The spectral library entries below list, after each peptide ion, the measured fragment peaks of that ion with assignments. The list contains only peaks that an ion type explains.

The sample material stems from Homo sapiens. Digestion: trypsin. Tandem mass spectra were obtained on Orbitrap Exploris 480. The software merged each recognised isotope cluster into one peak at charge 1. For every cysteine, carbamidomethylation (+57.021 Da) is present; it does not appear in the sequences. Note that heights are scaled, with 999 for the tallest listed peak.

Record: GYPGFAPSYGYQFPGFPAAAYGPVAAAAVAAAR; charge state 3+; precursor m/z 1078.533
240.136 = 222 = internal-PAA
268.166 = 69 = internal-PVA
302.151 = 136 = internal-PGF
311.173 = 181 = internal-PAAA
373.190 = 87 = internal-QFP
388.231 = 76 = y4
470.242 = 74 = internal-PGFAP
522.237 = 90 = b5
541.280 = 72 = internal-PGFPAA
558.340 = 82 = y6
565.279 = 111 = a6
593.271 = 245 = b6
629.377 = 153 = y7
700.414 = 232 = y8
771.452 = 236 = y9
940.433 = 154 = b9
967.574 = 999 = y11
1024.596 = 853 = y12
1187.659 = 686 = y13
1258.697 = 321 = y14
1288.573 = 167 = b12
1312.664 = 90 = y27-NH3^2
1329.736 = 152 = y15
1400.767 = 76 = y16
1435.639 = 515 = b13
1497.826 = 271 = y17
1498.827 = 315 = y17 M+1
1589.719 = 121 = b15
1798.971 = 297 = y20
1946.038 = 79 = y21
ID confidence: high